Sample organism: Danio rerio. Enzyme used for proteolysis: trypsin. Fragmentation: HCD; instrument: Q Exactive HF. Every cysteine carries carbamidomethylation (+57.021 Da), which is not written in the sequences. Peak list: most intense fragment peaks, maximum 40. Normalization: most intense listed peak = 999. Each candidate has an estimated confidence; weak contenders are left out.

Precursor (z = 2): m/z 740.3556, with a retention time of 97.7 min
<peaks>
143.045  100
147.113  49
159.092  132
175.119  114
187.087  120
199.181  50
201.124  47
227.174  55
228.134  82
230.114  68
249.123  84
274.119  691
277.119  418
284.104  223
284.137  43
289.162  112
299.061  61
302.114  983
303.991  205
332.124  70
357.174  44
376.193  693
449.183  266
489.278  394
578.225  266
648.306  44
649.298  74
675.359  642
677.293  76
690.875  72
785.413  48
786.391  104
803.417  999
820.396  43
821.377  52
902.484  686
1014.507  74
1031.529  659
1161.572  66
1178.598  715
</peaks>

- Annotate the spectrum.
  175.119: y1
289.162: y2
376.193: y3
489.278: y4
675.359: y5
803.417: y6
902.484: y7
1031.529: y8
1178.598: y9
302.114: b2
449.183: b3
578.225: b4
677.293: b5
785.413: y6-H2O
786.391: y6-NH3
1014.507: y8-NH3
1161.572: y9-NH3
284.104: b2-H2O
274.119: a2
649.298: a5
201.124: int. IS
228.134: int. VQ
249.123: int. FE-CO
277.119: int. FE
357.174: int. EVQ
159.092: immonium W

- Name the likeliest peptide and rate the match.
  #1 DWFEVQWISNR	0.99

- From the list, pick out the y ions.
  y1, y2, y3, y4, y5, y6, y7, y8 and y9.